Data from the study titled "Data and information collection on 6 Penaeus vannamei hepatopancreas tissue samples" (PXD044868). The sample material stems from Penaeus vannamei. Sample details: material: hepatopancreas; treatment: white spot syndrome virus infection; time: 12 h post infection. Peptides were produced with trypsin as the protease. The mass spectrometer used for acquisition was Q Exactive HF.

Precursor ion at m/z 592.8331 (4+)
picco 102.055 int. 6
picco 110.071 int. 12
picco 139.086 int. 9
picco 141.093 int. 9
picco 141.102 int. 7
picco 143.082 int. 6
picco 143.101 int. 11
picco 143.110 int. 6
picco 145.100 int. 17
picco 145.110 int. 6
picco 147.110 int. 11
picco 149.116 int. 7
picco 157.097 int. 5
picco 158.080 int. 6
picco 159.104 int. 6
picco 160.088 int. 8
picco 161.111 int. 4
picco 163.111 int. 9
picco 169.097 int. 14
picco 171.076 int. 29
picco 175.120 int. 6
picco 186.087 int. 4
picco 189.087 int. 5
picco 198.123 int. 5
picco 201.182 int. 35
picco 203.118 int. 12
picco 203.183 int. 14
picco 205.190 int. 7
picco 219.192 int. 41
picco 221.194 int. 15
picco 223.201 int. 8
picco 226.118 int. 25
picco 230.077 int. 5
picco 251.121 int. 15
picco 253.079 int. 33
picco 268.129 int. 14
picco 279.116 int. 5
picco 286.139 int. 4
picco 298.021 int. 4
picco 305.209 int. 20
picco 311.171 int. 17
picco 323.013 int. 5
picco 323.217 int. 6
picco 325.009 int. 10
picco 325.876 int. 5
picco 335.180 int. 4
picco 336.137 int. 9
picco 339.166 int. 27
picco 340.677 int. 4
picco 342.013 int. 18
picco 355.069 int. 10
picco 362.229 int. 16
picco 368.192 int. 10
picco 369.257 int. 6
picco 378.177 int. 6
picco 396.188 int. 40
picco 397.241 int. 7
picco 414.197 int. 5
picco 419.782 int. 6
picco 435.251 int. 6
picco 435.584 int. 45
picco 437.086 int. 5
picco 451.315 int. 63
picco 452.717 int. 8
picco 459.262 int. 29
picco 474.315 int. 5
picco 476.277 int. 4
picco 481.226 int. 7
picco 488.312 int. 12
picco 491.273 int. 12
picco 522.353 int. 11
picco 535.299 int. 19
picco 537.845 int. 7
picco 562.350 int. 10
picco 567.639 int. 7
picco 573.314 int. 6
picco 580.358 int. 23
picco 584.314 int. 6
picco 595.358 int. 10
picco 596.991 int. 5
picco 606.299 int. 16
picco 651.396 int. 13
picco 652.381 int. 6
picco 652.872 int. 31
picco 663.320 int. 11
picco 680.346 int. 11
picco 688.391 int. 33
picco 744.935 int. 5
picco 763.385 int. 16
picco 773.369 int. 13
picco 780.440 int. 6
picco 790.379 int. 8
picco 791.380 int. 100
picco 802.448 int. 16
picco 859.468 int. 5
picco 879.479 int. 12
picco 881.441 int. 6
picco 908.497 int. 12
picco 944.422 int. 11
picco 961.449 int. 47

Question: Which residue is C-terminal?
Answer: K, that is, lysine.

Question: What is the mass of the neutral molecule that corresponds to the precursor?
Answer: (m/z − 1.00728) × 4 = 2367.303 Da.

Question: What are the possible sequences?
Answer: (+304.21)-K(+304.21)THVDDAIDNAEK(+304.21) (confidence 99%)

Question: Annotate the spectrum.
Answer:
- y1+, 451.315
- y2+, 580.358
- y3+, 651.396
- b1++, 369.257
- b2++, 419.782
- b3++, 488.312
- b3+++, 325.876
- b4++, 537.845
- b5++, 595.358
- b5+++, 397.241
- b6++, 652.872
- b6+++, 435.584
- b7++, 688.391
- b7+++, 459.262
- b8++, 744.935
- b9++, 802.448
- b9+++, 535.299
- b10++, 859.468
- b10+++, 573.314
- b11+++, 596.991
- y2-H2O+, 562.350
- int(AIDN), 414.197
- imm. E, 102.055
- imm. H, 110.071
- intact tag, 305.209

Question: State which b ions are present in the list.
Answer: b1, b2, b3, b4, b5, b6, b7, b8, b9, b10 and b11.

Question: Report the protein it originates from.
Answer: Uncharacterized protein (C7M84_005235, A0A423TIE9), residues 78 to 90.

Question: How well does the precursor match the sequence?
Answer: The m/z calculates to 592.8363, so the error is -5.4 ppm.

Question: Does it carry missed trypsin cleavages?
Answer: The number of missed sites is 1: after K1.